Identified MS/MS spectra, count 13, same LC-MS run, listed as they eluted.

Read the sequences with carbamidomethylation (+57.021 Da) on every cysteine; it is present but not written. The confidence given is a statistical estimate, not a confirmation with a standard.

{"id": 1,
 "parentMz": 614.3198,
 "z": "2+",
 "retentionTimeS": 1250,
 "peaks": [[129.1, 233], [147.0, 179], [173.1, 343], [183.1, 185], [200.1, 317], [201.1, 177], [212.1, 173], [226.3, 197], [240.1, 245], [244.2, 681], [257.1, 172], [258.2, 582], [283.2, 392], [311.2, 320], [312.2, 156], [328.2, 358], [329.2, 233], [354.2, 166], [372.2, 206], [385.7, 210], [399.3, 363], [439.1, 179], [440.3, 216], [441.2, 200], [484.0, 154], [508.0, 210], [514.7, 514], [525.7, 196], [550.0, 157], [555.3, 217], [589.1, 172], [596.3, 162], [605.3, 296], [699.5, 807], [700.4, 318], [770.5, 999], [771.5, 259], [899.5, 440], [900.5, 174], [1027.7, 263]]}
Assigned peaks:
- y1-H2O, 129.1
- y1, 147.0
- a2, 173.1
- b2-H2O, 183.1
- b2, 201.1
- b3-H2O, 240.1
- y2, 244.2
- b3, 258.2
- b4-H2O, 311.2
- b4, 329.2
- y3-H2O, 354.2
- y3, 372.2
- y8++, 385.7
- b5-H2O, 440.3
- y11++, 514.7
- y12++, 550.0
- parent-H2O++, 605.3
- y7, 699.5
- y7 isotope, 700.4
- y8, 770.5
- y8 isotope, 771.5
- y9, 899.5
- y9 isotope, 900.5
- y11, 1027.7
What it could be: {"EAGAEAGAQAKPK": "99%"}
From protein: DNA-(apurinic or apyrimidinic site) endonuclease (CHLRE_03g175850v5, A0A2K3DXE2)
Species: Chlamydomonas reinhardtii
Order not fixed by the main ion series: G7-A10

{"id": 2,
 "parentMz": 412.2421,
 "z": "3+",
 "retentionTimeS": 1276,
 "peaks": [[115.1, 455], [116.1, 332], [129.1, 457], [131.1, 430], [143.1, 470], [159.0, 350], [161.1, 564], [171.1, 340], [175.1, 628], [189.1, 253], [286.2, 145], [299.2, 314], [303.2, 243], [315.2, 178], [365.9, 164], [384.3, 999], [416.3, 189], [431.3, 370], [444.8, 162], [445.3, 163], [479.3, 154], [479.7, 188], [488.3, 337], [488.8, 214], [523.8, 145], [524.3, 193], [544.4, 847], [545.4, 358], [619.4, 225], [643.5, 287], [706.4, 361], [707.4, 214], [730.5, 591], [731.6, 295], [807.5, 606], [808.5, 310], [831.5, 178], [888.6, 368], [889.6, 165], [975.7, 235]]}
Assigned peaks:
- a2, 161.1
- b2-H2O, 171.1
- y1, 175.1
- b2, 189.1
- y2-NH3, 286.2
- y2, 303.2
- y6++, 365.9
- y7++, 416.3
- y3, 431.3
- y8++, 444.8
- y9-H2O++, 479.3
- y9++, 488.3
- y10++, 524.3
- y4, 544.4
- y4 isotope, 545.4
- y5, 643.5
- y6, 730.5
- y6 isotope, 731.6
- y7, 831.5
- y8, 888.6
- y8 isotope, 889.6
- y9, 975.7
What it could be: {"TSASGTSVLKKR": "99%"}
From protein: Small ribosomal subunit protein uS3c (rps3, Q08365)
Species: Chlamydomonas reinhardtii
Order not fixed by the main ion series: T1-S2

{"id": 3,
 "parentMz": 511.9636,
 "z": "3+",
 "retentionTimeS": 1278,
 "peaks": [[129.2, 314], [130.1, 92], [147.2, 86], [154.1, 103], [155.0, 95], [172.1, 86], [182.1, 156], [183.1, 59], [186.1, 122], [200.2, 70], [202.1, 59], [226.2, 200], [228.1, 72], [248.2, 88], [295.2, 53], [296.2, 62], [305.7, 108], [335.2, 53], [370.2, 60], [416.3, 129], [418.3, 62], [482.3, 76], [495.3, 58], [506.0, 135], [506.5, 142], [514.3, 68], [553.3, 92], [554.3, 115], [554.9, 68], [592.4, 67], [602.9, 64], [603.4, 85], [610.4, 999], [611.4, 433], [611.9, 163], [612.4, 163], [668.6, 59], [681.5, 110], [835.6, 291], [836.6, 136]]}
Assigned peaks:
- y1-H2O, 129.2
- y1, 147.2
- a2, 172.1
- b2-H2O, 182.1
- b2, 200.2
- y2, 248.2
- b3-H2O, 295.2
- b3-NH3, 296.2
- y6++, 305.7
- y4, 416.3
- y8++, 418.3
- y9++, 482.3
- y5-H2O, 495.3
- parent-H2O+++, 506.0
- b5, 514.3
- b6-H2O, 553.3
- b6-NH3 or y11++, 554.3
- y6-H2O, 592.4
- y6, 610.4
- b7-H2O, 681.5
- y8, 835.6
- y8 isotope, 836.6
What it could be: {"QAINSGKPKPPPATK": "99%"}
From protein: Uncharacterized protein (CHLRE_01g028850v5, A8HQC6)
Species: Chlamydomonas reinhardtii
Order not fixed by the main ion series: Q1-A2, I3-S5, P8-K9, P12-A13

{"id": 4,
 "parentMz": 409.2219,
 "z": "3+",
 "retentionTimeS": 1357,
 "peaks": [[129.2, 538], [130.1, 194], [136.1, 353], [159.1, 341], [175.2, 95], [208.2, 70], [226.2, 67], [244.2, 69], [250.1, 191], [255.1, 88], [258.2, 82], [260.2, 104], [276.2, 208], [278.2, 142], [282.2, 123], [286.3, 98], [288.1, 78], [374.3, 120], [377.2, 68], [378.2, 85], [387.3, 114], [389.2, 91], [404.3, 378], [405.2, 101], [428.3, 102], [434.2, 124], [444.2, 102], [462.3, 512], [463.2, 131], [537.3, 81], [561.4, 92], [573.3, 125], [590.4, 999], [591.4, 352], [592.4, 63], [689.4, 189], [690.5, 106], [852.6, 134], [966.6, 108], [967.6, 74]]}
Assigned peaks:
- y1-H2O, 129.2
- Y immonium, 136.1
- W immonium, 159.1
- b2, 260.2
- y2-NH3, 286.3
- b3, 374.3
- y3-NH3, 387.3
- y3, 404.3
- y3 isotope, 405.2
- b7++, 462.3
- b4, 537.3
- y4-NH3, 573.3
- y4, 590.4
- y4 isotope, 591.4
- y5, 689.4
- y5 isotope, 690.5
- y6, 852.6
- y7, 966.6
- y7 isotope, 967.6
What it could be: {"MKNYVWTRK": "99%"}
Order not fixed by the main ion series: M1-K2, R8-K9

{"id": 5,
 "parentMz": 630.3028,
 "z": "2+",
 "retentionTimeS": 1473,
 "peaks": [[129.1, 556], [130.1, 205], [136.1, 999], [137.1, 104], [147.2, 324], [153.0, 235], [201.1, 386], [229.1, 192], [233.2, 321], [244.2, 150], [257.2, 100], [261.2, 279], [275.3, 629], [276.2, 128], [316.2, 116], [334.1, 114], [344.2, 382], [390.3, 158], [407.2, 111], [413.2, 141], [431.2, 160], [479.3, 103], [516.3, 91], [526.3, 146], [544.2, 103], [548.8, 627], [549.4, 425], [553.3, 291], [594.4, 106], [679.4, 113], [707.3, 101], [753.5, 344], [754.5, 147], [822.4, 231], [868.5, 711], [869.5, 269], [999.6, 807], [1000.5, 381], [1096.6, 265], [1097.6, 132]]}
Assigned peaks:
- y1-H2O, 129.1
- y1, 147.2
- a2, 233.2
- y2-H2O, 257.2
- b2, 261.2
- y2, 275.3
- y3, 390.3
- a4, 479.3
- y9++, 548.8
- y4, 553.3
- b5, 594.4
- a6, 679.4
- b6, 707.3
- y6, 753.5
- y6 isotope, 754.5
- y7, 868.5
- y7 isotope, 869.5
- y8, 999.6
- y8 isotope, 1000.5
- y9, 1096.6
- y9 isotope, 1097.6
What it could be: {"YPMDSIYDKK": "99%"}
Order not fixed by the main ion series: none

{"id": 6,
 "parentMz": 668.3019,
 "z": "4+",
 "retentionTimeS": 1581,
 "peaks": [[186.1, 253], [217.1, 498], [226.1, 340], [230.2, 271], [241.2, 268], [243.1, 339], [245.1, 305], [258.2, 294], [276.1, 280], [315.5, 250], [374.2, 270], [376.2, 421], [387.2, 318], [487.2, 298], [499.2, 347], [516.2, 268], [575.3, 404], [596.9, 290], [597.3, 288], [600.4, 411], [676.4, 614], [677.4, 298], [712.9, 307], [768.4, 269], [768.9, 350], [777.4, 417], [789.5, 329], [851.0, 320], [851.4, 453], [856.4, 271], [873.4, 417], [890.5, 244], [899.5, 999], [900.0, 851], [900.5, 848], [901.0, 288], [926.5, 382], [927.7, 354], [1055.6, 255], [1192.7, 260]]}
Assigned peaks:
- y2-NH3, 258.2
- y3, 376.2
- b5, 387.2
- y4-NH3, 487.2
- b6-NH3, 499.2
- b6, 516.2
- y5, 575.3
- y10++, 596.9
- y6, 676.4
- y6 isotope, 677.4
- y12++, 712.9
- y13-H2O++, 768.4
- y13++, 777.4
- y7, 789.5
- y14++, 851.0
- y15-H2O++, 890.5
- y15++, 899.5
- y8, 926.5
- y9, 1055.6
- y10, 1192.7
What it could be: {"SGGGQENQDPFETMHEHLTAQTQK": "99%"}
From protein: Uncharacterized protein (CHLRE_07g350950v5, A0A2K3DLC4)
Species: Chlamydomonas reinhardtii
Order not fixed by the main ion series: S1-Q5, N7-D9, T13-M14, A20-Q21, T22-K24

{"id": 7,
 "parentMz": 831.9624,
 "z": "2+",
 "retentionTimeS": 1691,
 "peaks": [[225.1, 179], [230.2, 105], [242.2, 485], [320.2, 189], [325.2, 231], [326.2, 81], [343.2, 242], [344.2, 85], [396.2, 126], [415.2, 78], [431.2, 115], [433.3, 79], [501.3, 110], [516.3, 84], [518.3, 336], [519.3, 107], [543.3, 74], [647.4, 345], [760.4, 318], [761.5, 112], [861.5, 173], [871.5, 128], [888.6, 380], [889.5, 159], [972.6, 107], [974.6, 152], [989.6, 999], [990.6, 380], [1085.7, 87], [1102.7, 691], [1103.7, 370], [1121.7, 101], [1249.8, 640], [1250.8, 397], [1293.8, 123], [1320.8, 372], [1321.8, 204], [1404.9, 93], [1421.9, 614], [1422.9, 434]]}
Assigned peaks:
- b2-NH3, 225.1
- b2, 242.2
- b3-H2O, 325.2
- b3, 343.2
- b4-H2O, 396.2
- y3, 431.2
- y4-NH3, 501.3
- y4, 518.3
- y4 isotope, 519.3
- b5-H2O, 543.3
- y5, 647.4
- y6, 760.4
- y6 isotope, 761.5
- y7-NH3, 871.5
- y7, 888.6
- y7 isotope, 889.5
- y8-NH3, 972.6
- y8, 989.6
- y8 isotope, 990.6
- y9-NH3, 1085.7
- y9, 1102.7
- y9 isotope, 1103.7
- y10, 1249.8
- y10 isotope, 1250.8
- y11, 1320.8
- y11 isotope, 1321.8
- y12-NH3, 1404.9
- y12, 1421.9
- y12 isotope, 1422.9
What it could be: {"LQTAFLTQIESQRK": "99%"}
From protein: Small ribosomal subunit protein uS3c (rps3, Q08365)
Species: Chlamydomonas reinhardtii
Order not fixed by the main ion series: L1-Q2, Q12-K14

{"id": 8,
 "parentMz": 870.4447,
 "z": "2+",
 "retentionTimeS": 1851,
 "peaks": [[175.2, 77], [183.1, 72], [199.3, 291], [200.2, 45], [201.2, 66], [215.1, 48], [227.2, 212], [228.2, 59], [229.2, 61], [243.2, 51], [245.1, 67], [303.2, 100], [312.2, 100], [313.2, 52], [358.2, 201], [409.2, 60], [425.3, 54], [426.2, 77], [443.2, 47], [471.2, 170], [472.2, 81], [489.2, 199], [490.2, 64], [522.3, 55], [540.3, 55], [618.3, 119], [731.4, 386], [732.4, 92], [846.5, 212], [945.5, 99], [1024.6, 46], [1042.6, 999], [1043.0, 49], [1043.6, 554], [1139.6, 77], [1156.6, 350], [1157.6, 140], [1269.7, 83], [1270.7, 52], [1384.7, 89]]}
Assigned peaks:
- y1, 175.2
- a2, 199.3
- y2-NH3, 215.1
- b2, 227.2
- y3, 303.2
- a4, 443.2
- b4, 471.2
- y5, 489.2
- y5 isotope, 490.2
- y6, 618.3
- y7, 731.4
- y7 isotope, 732.4
- y8, 846.5
- y9, 945.5
- y10-H2O, 1024.6
- y10, 1042.6
- y11-NH3, 1139.6
- y11, 1156.6
- y11 isotope, 1157.6
- y12, 1269.7
- y12 isotope, 1270.7
- y13, 1384.7
What it could be: {"LLEDLNPVDIEGEAGR": "99%"}
From protein: Uncharacterized protein (CHLRE_14g618860v5, A0A2K3CXU2)
Species: Chlamydomonas reinhardtii
Order not fixed by the main ion series: G12-E13, A14-G15

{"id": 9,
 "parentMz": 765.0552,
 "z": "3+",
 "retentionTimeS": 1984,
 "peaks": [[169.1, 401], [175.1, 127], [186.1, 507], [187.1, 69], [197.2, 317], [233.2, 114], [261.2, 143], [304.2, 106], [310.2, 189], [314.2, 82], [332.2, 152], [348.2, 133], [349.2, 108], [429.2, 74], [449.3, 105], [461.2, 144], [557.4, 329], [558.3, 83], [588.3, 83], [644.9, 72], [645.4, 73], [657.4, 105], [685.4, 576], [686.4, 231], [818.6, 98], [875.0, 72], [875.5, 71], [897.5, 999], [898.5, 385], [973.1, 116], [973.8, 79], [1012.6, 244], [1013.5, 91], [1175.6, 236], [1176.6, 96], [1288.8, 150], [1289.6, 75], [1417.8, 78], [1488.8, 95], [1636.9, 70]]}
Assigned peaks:
- b2-NH3, 169.1
- y1, 175.1
- b2, 186.1
- b3-NH3, 332.2
- b4-NH3, 429.2
- y8++, 449.3
- y5, 557.4
- y5 isotope, 558.3
- y10++, 588.3
- y11++, 644.9
- y6, 685.4
- y6 isotope, 686.4
- y14++, 818.6
- y15++, 875.0
- y8, 897.5
- y8 isotope, 898.5
- y17++, 973.1
- y9, 1012.6
- y9 isotope, 1013.5
- y10, 1175.6
- y10 isotope, 1176.6
- y11, 1288.8
- y11 isotope, 1289.6
- y12, 1417.8
- y13, 1488.8
What it could be: {"ANYPVLFAELYDPDKPLGDR": "99%"}
From protein: Galactose oxidase-like Early set domain-containing protein (CHLRE_17g732350v5, A0A2K3CR29)
Species: Chlamydomonas reinhardtii
Order not fixed by the main ion series: A1-N2, P4-V5, P13-D14, P16-D19

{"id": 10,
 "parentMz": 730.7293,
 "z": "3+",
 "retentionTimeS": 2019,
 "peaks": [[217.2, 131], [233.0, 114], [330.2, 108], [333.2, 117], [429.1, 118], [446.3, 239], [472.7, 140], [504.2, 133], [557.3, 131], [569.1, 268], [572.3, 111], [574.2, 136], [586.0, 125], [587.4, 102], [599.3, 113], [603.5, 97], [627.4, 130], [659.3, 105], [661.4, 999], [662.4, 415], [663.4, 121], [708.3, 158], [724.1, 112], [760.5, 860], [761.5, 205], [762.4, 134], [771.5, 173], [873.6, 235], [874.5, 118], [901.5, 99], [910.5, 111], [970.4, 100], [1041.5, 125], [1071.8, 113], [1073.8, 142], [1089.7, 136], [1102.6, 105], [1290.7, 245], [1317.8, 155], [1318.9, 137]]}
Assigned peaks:
- b5++, 330.2
- y3, 333.2
- y4, 446.3
- y5, 574.2
- b10-H2O++, 586.0
- b5 or b11++, 659.3
- y6, 661.4
- y6 isotope, 662.4
- y7, 760.5
- y7 isotope, 761.5
- b6-NH3, 771.5
- y8, 873.6
- y8 isotope, 874.5
- b7, 901.5
- b8-H2O, 970.4
- y10, 1089.7
- b11, 1317.8
- b11 isotope, 1318.9
What it could be: {"YPELRELSLSEIVSQIGTR": "99%"}
From protein: superoxide dismutase (MSD3, A8J3M8)
Species: Chlamydomonas reinhardtii
Order not fixed by the main ion series: Y1-R5, E6-L7, S8-L9, S10-E11, G17-R19

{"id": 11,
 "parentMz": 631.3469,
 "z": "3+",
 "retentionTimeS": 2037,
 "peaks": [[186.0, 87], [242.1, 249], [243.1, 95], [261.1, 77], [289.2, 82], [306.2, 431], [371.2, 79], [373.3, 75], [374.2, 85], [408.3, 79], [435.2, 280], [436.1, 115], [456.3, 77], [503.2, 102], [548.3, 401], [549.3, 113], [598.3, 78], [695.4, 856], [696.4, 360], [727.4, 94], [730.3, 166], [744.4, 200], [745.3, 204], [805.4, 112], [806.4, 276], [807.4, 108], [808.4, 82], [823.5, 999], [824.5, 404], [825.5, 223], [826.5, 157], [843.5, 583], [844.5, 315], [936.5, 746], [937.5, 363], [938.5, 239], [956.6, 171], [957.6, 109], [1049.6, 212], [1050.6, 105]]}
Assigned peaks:
- b3++, 186.0
- b2, 242.1
- y2-NH3, 289.2
- y2, 306.2
- b3, 371.2
- y3, 435.2
- y4, 548.3
- y4 isotope, 549.3
- b6-H2O, 598.3
- y5, 695.4
- y5 isotope, 696.4
- b7-NH3, 727.4
- b7, 744.4
- y6-H2O, 805.4
- y6-NH3, 806.4
- y6-NH3 isotope, 807.4
- y6, 823.5
- y6 isotope, 824.5
- b8, 843.5
- b8 isotope, 844.5
- y7, 936.5
- y7 isotope, 937.5
- b9, 956.6
- b9 isotope, 957.6
- y8, 1049.6
- y8 isotope, 1050.6
What it could be: {"IKESTGQVLLQFLEMR": "99%"}
From protein: Small ribosomal subunit protein uS4c (rps4, P48270)
Species: Chlamydomonas reinhardtii
Order not fixed by the main ion series: I1-K2, S4-Q7, M15-R16

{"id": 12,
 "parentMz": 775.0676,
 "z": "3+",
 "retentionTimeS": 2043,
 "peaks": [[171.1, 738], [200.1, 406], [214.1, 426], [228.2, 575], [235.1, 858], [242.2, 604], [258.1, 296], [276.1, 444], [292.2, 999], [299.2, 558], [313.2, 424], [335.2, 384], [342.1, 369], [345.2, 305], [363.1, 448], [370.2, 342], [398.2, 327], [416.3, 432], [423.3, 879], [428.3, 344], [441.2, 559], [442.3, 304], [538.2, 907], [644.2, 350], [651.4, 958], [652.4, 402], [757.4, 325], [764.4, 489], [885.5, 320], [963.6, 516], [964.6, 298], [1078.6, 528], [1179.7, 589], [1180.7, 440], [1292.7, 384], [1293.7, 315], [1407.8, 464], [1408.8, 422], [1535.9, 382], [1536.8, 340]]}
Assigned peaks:
- b2, 235.1
- y2-H2O, 258.1
- y2, 276.1
- b3, 292.2
- b4-H2O, 345.2
- b4, 363.1
- y3, 423.3
- y4, 538.2
- y5, 651.4
- y5 isotope, 652.4
- y6, 764.4
- y8, 963.6
- y8 isotope, 964.6
- y9, 1078.6
- y10, 1179.7
- y10 isotope, 1180.7
- y11, 1292.7
- y11 isotope, 1293.7
- y12, 1407.8
- y12 isotope, 1408.8
- y13, 1535.9
- y13 isotope, 1536.8
What it could be: {"SM[+15.9949]GAVAAAIKDLTDAQILDFEK": "99%"}
From protein: isoleucine--tRNA ligase (CHLRE_16g651750v5, A8J9F3)
Species: Chlamydomonas reinhardtii
Order not fixed by the main ion series: S1-M2, V5-I9, A15-Q16, E21-K22

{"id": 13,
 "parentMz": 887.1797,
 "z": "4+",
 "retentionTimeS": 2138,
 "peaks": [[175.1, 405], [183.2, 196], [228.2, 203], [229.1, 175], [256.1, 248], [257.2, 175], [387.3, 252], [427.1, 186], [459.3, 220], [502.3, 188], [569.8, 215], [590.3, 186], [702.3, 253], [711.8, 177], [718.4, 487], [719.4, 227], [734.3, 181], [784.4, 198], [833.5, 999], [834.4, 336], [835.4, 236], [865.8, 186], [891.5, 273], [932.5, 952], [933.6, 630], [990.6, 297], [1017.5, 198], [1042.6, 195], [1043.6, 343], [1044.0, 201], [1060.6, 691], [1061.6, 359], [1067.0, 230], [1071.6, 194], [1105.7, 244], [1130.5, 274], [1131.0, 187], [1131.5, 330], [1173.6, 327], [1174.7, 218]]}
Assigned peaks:
- y1, 175.1
- y3, 387.3
- b4 or y4, 502.3
- b19+++, 711.8
- y6, 718.4
- y6 isotope, 719.4
- y7, 833.5
- y7 isotope, 834.4
- b7, 891.5
- y8, 932.5
- y8 isotope, 933.6
- b8, 990.6
- y9-H2O, 1042.6
- y9-NH3, 1043.6
- y9, 1060.6
- y9 isotope, 1061.6
- b20++, 1130.5
- y10, 1173.6
- y10 isotope, 1174.7
What it could be: {"DKEEIFEVGDEGM[+15.9949]SLHDLAQLLQVDESDIVR": "90%"}
From protein: Translation initiation factor IF-2, chloroplastic (CHLRE_07g341850v5, A0A2K3DKN2)
Species: Chlamydomonas reinhardtii
Order not fixed by the main ion series: D1-E7, G9-A19, E26-D28, I29-V30

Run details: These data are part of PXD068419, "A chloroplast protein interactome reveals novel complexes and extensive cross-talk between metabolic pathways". The material is from Chlamydomonas reinhardtii. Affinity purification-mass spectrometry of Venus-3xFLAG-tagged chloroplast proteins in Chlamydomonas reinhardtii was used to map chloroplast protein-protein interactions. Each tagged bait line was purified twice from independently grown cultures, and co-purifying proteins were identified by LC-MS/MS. Conditions of this sample: material: cells; genotype: expressing Venus-3xFLAG-tagged chloroplast protein; treatment: anti-FLAG affinity purification; medium: TP medium, air bubbling, 150 umol photons m-2 s-1 light; extract: FLAG pull-down eluate, in-gel tryptic digest. The protein sample was treated with trypsin for digestion. Run on Orbitrap Fusion Lumos. The fragment scans are low resolution (about ±0.5 m/z).